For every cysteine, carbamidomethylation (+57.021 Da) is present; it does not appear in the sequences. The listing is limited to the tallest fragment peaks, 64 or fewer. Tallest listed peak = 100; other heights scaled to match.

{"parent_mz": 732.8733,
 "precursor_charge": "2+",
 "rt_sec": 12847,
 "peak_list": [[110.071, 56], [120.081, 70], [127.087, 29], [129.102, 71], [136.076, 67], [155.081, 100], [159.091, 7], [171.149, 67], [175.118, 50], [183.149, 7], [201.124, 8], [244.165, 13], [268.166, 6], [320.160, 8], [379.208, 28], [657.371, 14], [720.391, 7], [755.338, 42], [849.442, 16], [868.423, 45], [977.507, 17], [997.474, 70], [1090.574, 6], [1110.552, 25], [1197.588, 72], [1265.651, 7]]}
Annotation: 120.081: imm F, 127.087: a2, 155.081: b2, 175.118: y1, 201.124: internal LS, 268.166: b3, 379.208: y3, 755.338: y6, 868.423: y7, 997.474: y8, 1110.552: y9, 1197.588: y10
Best hit: GPLSLEIFNDGFR
Estimated confidence: 90%
Next best: none
Modifications: none
Molecular formula: C67H101N17O20
Theoretical neutral mass: 1463.7409 Da
Mass error: -6.0 ppm
Explained intensity: 60%
Backbone bonds with an ion: 8 of 12
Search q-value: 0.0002
Taxon: Pseudomonas putida
Observed mass: 1463.732 Da

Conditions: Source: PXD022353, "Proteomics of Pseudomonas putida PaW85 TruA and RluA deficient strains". Sample source (organism): Pseudomonas putida KT2440. The sample: strain: PaW85 (KT2440 isogenic); material: whole cells; genotype: truA deletion; medium: M9 glucose + casamino acids; time: mid-log phase. Digestion of the proteins employed trypsin. Instrument: LTQ Orbitrap XL.